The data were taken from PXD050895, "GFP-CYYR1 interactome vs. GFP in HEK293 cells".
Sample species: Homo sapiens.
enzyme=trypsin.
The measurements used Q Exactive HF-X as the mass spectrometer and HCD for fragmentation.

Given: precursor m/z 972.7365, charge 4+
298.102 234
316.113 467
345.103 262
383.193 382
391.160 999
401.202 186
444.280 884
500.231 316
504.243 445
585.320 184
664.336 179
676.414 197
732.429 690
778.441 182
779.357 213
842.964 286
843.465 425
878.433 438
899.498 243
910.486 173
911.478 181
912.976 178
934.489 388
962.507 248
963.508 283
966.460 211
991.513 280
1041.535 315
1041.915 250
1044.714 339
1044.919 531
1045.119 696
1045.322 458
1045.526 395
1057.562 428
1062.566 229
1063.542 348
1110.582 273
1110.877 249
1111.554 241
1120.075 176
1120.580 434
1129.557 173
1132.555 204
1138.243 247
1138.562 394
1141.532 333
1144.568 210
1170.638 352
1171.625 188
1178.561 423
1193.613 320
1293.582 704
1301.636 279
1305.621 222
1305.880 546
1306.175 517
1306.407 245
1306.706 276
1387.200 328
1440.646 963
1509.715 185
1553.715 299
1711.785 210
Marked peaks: 676.414 = y5, 912.976 = y14++, 962.507 = y15++, 1062.566 = y17++, 1120.075 = y18++, 1193.613 = y19++, 1301.636 = y21++, 1387.200 = y23++, 1111.554 = y18-NH3++, 1120.580 = y18++ 13C
Best match: VQQEGQTVMLGNSEFDSLVDLISYYEKHPLYRK with an M+1 precursor, 0.35; else VQ(deam)QEGQTVMLGNSEFDSLVDLISYYEKHPLYRK, 0.10; else VQQEGQ(deam)TVMLGNSEFDSLVDLISYYEKHPLYRK, 0.05; else VQQEGQTVMLGN(deam)SEFDSLVDLISYYEKHPLYRK, 0.05
Precursor neutral mass: 3886.917 Da (M+1 peak)